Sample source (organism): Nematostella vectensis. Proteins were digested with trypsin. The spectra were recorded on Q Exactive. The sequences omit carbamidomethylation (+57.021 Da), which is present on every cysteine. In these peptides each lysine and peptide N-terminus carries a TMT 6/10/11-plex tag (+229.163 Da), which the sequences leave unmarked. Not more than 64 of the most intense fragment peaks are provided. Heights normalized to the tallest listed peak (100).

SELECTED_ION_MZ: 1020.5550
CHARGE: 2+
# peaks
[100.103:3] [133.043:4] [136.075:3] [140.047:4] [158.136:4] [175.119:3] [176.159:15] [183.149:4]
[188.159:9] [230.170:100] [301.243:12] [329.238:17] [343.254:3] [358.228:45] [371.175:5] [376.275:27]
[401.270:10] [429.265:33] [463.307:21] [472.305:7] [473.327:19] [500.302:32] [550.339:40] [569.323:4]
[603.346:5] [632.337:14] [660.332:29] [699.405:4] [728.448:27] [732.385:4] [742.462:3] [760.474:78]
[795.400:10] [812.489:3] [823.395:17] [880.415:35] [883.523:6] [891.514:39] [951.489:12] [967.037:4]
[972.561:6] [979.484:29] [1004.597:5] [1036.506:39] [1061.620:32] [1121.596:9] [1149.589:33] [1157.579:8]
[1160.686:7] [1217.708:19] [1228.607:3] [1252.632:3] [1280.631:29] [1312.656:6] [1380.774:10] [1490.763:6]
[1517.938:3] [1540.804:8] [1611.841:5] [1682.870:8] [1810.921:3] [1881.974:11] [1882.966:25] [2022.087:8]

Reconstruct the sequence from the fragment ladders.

The 2+ precursor ion, m/z 1020.5550, has neutral mass 2039.095 Da.

From the C-terminus, the y series, with water plus one proton (19.018) as its origin:
y1 376.275: +357.257 = K(+229.16)
y2 463.307: +87.032 = S
y3 550.339: +87.032 = S
y5 760.474: +210.135 = a mass that would fit L/I + P
y6 891.514: +131.040 = M
y7 1004.597: +113.083 = L/I
y8 1061.620: +57.023 = G
y9 1160.686: +99.066 = V
y10 1217.708: +57.022 = G
y11 1380.774: +163.066 = Y
y12 1540.804: +160.030 = C(+57.02)
y13 1611.841: +71.037 = A
y14 1682.870: +71.029 = A
Remaining mass between the last y ion and MH+: 357.23 = Q with the terminal +229.16

The b ions, taken from the N-terminus, build up from a proton (1.007):
b1 358.228: +357.221 = Q with the terminal +229.16
b2 429.265: +71.037 = A
b3 500.302: +71.037 = A
b4 660.332: +160.030 = C(+57.02)
b5 823.395: +163.063 = Y
b6 880.415: +57.020 = G
b7 979.484: +99.069 = V
b8 1036.506: +57.022 = G
b9 1149.589: +113.083 = L/I
b10 1280.631: +131.042 = M
b12 1490.763: +210.132 = a mass that would fit L/I + P
Delta (MH+ - H2O - last b): 531.33 = an open gap

The steps fix QAACYGVGLM<210.132>SSK, where a mass stands for residues that they leave open. L = Leu or Ile.

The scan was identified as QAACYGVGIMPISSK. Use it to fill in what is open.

PI accounts for the 210.132 gap (calc. 210.137).
The peptide's calculated mass is 2039.095 Da.

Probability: 99%
Annotation:
  133.043 immonium C(cam)
  136.075 immonium Y
  230.170 cleaved tag
  358.228 b1
  376.275 y1
  401.270 a2
  429.265 b2
  463.307 y2
  472.305 a3
  500.302 b3
  550.339 y3
  632.337 a4
  660.332 b4
  742.462 y5-H2O
  760.474 y5
  795.400 a5
  823.395 b5
  880.415 b6
  891.514 y6
  951.489 a7
  979.484 b7
  1004.597 y7
  1036.506 b8
  1061.620 y8
  1121.596 a9
  1149.589 b9
  1160.686 y9
  1217.708 y10
  1252.632 a10
  1280.631 b10
  1380.774 y11
  1490.763 b12
  1540.804 y12
  1611.841 y13
  1682.870 y14